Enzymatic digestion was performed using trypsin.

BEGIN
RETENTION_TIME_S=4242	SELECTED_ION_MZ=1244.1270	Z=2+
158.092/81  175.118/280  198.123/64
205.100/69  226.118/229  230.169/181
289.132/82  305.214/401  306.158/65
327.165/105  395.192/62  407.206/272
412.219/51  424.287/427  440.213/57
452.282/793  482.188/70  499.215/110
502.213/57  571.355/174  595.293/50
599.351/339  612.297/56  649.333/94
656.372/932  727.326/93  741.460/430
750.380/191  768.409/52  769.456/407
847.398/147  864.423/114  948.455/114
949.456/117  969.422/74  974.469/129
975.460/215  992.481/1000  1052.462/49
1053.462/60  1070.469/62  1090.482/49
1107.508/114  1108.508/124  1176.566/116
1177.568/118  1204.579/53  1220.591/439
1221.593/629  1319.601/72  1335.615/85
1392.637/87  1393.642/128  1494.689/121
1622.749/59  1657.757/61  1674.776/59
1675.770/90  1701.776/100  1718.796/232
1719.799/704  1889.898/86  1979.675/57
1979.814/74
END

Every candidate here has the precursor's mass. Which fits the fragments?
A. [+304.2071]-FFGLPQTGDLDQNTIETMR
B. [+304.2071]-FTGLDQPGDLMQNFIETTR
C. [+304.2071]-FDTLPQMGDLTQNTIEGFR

A, which is [+304.2071]-FFGLPQTGDLDQNTIETMR. Matched b and y ions per candidate: 16 for A, 2 for B and 2 for C.

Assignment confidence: 99%
Marked peaks:
158.092 → y1-NH3
175.118 → y1
198.123 → internal PQ-CO
226.118 → internal PQ
289.132 → y2-NH3
305.214 → tag ion
306.158 → y2
327.165 → internal PQT
407.206 → y3
424.287 → a1
452.282 → b1
499.215 → internal PQTGD
571.355 → a2
599.351 → b2
612.297 → internal PQTGDL
649.333 → y5
656.372 → b3
741.460 → a4
750.380 → y6
769.456 → b4
847.398 → y7-NH3
864.423 → y7
974.469 → y8-H2O
975.460 → y8-NH3
992.481 → y8
1090.482 → y9-NH3
1107.508 → y9
1108.508 → y9 13C
1220.591 → y10
1221.593 → y10 13C
1335.615 → y11
1392.637 → y12
1393.642 → y12 13C
1701.776 → y15-NH3
1718.796 → y15